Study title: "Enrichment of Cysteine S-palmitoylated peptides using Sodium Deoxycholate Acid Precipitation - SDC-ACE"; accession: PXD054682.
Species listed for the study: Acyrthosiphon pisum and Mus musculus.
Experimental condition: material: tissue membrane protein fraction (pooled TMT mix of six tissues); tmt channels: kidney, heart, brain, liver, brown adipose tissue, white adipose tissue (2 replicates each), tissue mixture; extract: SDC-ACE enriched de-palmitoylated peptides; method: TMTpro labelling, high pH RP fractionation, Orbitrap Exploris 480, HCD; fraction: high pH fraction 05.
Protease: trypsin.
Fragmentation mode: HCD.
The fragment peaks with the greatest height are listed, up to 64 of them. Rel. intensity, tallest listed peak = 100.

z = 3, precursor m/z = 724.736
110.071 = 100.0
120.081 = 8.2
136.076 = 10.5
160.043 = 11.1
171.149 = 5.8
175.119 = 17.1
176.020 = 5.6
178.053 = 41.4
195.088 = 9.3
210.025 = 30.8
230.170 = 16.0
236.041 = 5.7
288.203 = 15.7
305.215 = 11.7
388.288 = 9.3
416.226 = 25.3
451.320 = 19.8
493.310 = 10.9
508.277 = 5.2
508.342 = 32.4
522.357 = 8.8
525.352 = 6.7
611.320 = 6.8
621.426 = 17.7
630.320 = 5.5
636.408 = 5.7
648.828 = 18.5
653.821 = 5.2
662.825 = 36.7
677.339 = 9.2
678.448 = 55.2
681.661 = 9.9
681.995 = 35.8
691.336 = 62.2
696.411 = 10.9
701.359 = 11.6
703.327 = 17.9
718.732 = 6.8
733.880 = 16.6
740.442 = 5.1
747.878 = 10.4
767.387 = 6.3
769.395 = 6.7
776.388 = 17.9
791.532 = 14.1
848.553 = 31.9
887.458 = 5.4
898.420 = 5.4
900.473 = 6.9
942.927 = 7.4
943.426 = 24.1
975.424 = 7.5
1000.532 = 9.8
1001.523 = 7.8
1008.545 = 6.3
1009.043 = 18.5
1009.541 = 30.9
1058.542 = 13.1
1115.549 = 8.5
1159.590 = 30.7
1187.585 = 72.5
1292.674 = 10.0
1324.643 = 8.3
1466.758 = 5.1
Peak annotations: H immonium at 110.071, int. HG at 195.088, whole tag at 305.215, y1 at 451.320, y7^2 at 493.310, y2 at 508.342, b5 at 525.352, y3 at 621.426, b13-H2O^2 at 653.821, b13^2 at 662.825, y4 at 678.448, b14^2 at 691.336, precursor-H2O^3 at 718.732, b8 at 740.442, b15^2 at 747.878, b16-H2O^2 at 767.387, b16^2 at 776.388, y5 at 791.532, y6 at 848.553, b9 at 900.473, b10 at 1001.523, y18^2 at 1008.545, b11 at 1058.542, a12 at 1159.590, b12 at 1187.585, b13 at 1324.643
ID: RALALGGTC(cam)TGEHGIGLGK(tmtpro)
Assignment confidence: 99%
PTMs: carbamidomethylation on C9 and a TMTpro tag on K19
Molecular formula: C86[13C]7H159N27[15N]2O28S
Intensity explained: 55%
Backbone bonds with an ion: 13 of 18
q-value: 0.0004
From protein: Probable D-lactate dehydrogenase, mitochondrial (Ldhd, Q7TNG8)
Protein's organism: Mus musculus
Neutral mass: 2171.186 Da
Residues the ladder does not order: A2-L5, G6-T8